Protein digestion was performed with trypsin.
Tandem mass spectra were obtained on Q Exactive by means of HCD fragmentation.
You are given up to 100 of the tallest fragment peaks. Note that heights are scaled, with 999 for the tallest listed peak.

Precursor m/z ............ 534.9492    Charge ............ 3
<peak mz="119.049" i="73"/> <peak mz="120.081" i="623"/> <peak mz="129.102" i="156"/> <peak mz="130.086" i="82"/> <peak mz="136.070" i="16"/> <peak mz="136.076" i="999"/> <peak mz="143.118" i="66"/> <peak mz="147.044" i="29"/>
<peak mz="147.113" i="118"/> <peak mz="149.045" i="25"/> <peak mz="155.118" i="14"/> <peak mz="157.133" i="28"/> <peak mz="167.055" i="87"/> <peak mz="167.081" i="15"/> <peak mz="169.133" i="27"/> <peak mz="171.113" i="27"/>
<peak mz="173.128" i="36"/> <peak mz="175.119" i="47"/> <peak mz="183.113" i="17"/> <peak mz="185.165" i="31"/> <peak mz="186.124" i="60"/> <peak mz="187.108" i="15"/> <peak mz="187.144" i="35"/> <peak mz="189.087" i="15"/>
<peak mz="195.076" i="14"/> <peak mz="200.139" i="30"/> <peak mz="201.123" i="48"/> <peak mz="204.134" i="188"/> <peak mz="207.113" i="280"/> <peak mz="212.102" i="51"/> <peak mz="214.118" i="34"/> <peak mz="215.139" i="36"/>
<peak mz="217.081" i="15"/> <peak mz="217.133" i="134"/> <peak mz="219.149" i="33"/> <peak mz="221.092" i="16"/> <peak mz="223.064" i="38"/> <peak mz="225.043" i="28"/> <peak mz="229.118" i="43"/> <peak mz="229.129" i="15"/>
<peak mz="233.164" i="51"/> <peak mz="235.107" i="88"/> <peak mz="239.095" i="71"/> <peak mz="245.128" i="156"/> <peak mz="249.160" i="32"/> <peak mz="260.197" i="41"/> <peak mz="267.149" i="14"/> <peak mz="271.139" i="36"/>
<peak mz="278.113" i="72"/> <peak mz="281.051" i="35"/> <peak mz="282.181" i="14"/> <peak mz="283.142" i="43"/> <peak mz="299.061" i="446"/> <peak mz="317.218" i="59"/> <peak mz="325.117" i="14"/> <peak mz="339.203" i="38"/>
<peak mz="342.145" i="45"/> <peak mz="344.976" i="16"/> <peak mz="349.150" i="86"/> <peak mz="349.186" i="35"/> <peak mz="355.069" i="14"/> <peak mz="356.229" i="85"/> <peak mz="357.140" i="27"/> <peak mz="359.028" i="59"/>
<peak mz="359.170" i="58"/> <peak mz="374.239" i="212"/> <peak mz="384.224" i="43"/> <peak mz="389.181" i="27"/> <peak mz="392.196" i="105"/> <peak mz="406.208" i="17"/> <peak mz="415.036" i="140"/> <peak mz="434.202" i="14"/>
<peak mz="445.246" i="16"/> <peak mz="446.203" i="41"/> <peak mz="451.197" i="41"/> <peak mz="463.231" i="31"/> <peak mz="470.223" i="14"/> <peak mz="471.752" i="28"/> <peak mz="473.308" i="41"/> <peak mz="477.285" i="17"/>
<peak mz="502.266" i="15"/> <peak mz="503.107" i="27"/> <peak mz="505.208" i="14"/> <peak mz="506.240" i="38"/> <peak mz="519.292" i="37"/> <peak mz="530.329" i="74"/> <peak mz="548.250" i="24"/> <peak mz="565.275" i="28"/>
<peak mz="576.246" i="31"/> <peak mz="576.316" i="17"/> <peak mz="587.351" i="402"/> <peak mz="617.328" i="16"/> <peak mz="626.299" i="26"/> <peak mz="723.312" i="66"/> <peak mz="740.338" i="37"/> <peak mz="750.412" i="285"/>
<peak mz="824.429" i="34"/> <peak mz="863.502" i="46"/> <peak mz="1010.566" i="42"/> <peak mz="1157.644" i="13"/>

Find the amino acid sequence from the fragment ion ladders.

With m/z 534.9492 and charge 3+, the precursor has a neutral mass of 1601.826 Da.

y series (read from the C-terminus; start 19.018, water plus a proton):
y1 147.113: +128.095 = K
y2 204.134: +57.021 = G
y3 317.218: +113.084 = L/I
y4 374.239: +57.021 = G
y5 473.308: +99.069 = V
y6 530.329: +57.021 = G
y7 587.351: +57.022 = G
y8 750.412: +163.061 = Y
y9 863.502: +113.090 = L/I
y10 1010.566: +147.064 = F
y11 1157.644: +147.078 = F
What remains between the final y ion and the whole peptide (MH+)? 445.19 = a stretch that the mass alone does not identify

b series, N-terminal residue first, counted from a proton (1.007):
b2 235.107: +234.100 = a gap, perhaps A + Y, or F + S, or H + P
b3 349.150: +114.043 = N
b4 446.203: +97.053 = P
b6 740.338: +294.135 = possibly F + F

Reading, N- to C-terminus: {234.100}NPFFLYGGVGLGK (unresolved stretches are given as masses). L is written for L/I.

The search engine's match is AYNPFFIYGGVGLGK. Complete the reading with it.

- AY: calculated 234.100, observed 234.100
Total: 1601.824 Da calculated, 1601.826 Da from the precursor.

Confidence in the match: 99%
Ion assignments: y1 at 147.113 | y2 at 204.134 | y3 at 317.218 | y4 at 374.239 | y5 at 473.308 | y6 at 530.329 | y7 at 587.351 | y8 at 750.412 | y9 at 863.502 | y10 at 1010.566 | y11 at 1157.644 | b2 at 235.107 | b3 at 349.150 | b4 at 446.203 | b6 at 740.338 | y1-18 at 129.102 | y1-17 at 130.086 | y2-18 at 186.124 | y2-17 at 187.108 | y4-18 at 356.229 | b5-17 at 576.246 | b6-17 at 723.312 | a2 at 207.113 | internal-GL-28 at 143.118 | internal-GL at 171.113 | internal-NP at 212.102 | internal-GGV at 214.118 | internal-PF-28 at 217.133 | internal-YG at 221.092 | internal-PF at 245.128 | internal-GGVG at 271.139 | internal-YN at 278.113 | internal-NPF at 359.170 | internal-PFF at 392.196 | internal-NPFF at 506.240 | immonium F at 120.081 | immonium Y at 136.076